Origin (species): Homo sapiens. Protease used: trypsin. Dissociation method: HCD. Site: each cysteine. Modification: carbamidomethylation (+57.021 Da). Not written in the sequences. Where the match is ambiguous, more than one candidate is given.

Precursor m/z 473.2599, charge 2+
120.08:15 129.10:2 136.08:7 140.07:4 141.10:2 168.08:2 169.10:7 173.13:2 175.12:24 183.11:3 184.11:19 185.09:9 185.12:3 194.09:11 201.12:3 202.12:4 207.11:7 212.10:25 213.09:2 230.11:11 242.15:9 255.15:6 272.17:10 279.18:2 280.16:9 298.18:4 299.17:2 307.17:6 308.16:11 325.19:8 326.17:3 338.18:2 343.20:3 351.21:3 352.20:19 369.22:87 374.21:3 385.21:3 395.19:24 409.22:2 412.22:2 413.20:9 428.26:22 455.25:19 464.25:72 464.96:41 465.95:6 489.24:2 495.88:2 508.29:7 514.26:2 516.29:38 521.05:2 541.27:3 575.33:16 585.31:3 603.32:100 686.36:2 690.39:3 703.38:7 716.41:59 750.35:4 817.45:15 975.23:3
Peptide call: QTISFPPR [99%]
Monoisotopic mass: 944.5080 Da; Precursor mass error: -2.9 ppm; Bonds covered: 7 of 7; Organism: Homo sapiens; Neutral mass: 944.505 Da
Fragment matches:
y1 175.12
y2 272.17
y3 369.22
y4 516.29
y5 603.32
y6 716.41
y7 817.45
b2 230.11
b3 343.20
y2-17 255.15
y3-18 351.21
y3-17 352.20
y5-18 585.31
b2-18 212.10
b2-17 213.09
b3-18 325.19
b3-17 326.17
b4-18 412.22
b4-17 413.20
a2 202.12
precursor-18^2+ 464.25
internal IS-28 173.13
internal IS-18 183.11
internal IS 201.12
immonium F 120.08